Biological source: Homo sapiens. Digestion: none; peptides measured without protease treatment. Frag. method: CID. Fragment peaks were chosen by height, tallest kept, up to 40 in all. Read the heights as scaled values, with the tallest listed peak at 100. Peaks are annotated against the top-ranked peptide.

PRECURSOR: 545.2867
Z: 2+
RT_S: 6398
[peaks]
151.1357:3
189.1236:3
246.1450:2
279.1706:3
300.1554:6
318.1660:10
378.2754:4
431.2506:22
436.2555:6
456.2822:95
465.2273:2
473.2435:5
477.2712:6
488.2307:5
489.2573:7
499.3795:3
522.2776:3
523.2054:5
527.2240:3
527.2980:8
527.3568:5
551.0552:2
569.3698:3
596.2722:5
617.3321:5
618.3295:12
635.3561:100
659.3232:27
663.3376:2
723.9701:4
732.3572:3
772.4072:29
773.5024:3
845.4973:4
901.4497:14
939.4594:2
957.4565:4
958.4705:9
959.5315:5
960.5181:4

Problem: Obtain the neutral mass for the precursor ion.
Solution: 1088.559 Da, calculated as (m/z − 1.00728) × 2.

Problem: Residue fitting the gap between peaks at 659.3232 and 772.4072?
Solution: The gap is 113.0840, which matches leucine or isoleucine (L/I), residue mass 113.0841.

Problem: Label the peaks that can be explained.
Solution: y2 +GL = 189.1236 | y3 +E = 318.1660 | y4 +I = 431.2506 | y5 +W = 617.3321 | y6 +D = 732.3572 | b4 = 473.2435 | b5 +W = 659.3232 | b6 +I = 772.4072 | b7 +E = 901.4497 | b8 +G = 958.4705 | y3-H2O = 300.1554

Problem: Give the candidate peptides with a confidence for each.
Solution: LLMDWIEGL
Posterior probability: 0.99

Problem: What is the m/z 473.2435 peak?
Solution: m/z 473.2435 is due to b4, that is, the first 4 residues (LLMD), charge 1+.

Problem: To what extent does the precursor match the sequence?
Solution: Using the theoretical m/z of 545.2861, one obtains an error of +1.1 ppm.

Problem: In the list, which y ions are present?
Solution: y2, y3, y4, y5 and y6.